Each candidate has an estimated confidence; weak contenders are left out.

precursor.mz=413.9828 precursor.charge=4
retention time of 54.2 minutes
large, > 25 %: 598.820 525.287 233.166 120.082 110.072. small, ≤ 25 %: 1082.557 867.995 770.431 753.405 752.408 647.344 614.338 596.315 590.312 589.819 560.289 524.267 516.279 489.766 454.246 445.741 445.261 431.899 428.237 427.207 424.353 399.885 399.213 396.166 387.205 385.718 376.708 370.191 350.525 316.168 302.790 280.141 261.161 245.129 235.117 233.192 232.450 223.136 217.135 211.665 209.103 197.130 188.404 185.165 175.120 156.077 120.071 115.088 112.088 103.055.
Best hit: FLVPFAAHPLDGGRR
Confidence: 99%
Mods: none
Molecular formula: C77H117N23O18
Monoisotopic mass: 1651.8947 Da
Bond coverage: 10 of 14
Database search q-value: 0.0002
Order taken from the database: F1-L2, P9-L10, G12-R14
Peaks accounted for:
  110.072 immonium H
  112.088 immonium R-NH3
  120.082 immonium F
  175.120 y1
  197.130 VP internal
  209.103 AH internal
  217.135 PF-CO internal
  223.136 y4++
  233.166 a2
  235.117 HP internal
  245.129 PF internal
  261.161 b2
  280.141 AAH internal
  316.168 PFA internal
  350.525 y10+++
  376.708 y7-H2O++
  385.718 y7++
  387.205 PFAA internal
  427.207 FAAH internal
  428.237 y4-NH3
  431.899 y12+++
  445.261 y4
  445.741 y8-NH3++
  454.246 y8++
  489.766 y9++
  516.279 y10-H2O++
  524.267 PFAAH internal
  525.287 y10++
  560.289 y5
  589.819 y11-H2O++
  590.312 y11-NH3++
  596.315 PLDGGR internal
  598.820 y11++
  647.344 y12++
  752.408 y7-H2O
  753.405 y7-NH3
  770.431 y7

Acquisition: The study's record names Mus musculus and Rattus norvegicus. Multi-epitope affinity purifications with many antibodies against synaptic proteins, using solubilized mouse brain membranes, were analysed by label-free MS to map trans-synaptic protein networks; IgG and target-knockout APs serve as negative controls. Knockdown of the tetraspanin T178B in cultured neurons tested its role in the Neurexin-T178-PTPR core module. The protein sample was treated with trypsin for digestion. Tandem mass spectra were obtained by HCD.